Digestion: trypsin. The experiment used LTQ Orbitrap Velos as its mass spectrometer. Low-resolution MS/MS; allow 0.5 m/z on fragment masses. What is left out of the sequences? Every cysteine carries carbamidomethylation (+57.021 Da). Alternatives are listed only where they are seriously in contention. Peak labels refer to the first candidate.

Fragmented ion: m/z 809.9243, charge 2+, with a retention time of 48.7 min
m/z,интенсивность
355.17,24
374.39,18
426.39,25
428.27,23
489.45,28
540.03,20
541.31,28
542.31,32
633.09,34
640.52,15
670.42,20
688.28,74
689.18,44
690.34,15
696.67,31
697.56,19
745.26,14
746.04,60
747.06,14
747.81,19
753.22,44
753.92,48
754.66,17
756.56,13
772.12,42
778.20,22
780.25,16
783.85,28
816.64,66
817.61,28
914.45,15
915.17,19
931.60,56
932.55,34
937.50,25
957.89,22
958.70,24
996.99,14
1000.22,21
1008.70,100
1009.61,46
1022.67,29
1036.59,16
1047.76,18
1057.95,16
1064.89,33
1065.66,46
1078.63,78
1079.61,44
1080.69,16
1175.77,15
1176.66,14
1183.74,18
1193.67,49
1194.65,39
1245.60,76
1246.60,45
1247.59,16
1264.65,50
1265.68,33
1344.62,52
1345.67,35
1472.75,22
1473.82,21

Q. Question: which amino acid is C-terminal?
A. Lysine, written K.

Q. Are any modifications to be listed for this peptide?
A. Yes; acetylation on the N-terminus.

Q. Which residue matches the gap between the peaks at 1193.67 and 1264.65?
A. The spacing of 70.98 matches alanine (A), whose residue mass is 71.04.

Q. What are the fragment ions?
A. y3 +VKK at 374.39 | y4 +D at 489.45 | y8 at 816.64 | y9 +D at 931.60 | y10 +F at 1078.63 | y10^2 at 540.03 | y11 +D at 1193.67 | y12 +A at 1264.65 | y12^2 at 633.09 | b3 +[Acetyl]-ALQ at 355.17 | b4 +A at 426.39 | b5 +D at 541.31 | b6 +F at 688.28 | b12 at 1245.60 | b13 +V at 1344.62 | b14 +K at 1472.75 | b9-NH3 at 914.45 | y6-H2O or b6-H2O at 670.42 | b6 M+1 at 689.18 | y8 M+1 at 817.61 | y9 M+1 at 932.55 | y10 M+1 at 1079.61 | y11 M+1 at 1194.65 | b12 M+1 at 1246.60 | y12 M+1 at 1265.68 | b13 M+1 at 1345.67 | b14 M+1 at 1473.82

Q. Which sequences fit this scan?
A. [Acetyl]-ALQADFDGAAKDVKK
Confidence: 99%

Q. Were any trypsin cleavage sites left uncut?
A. It contains 2, located after K11 and K14.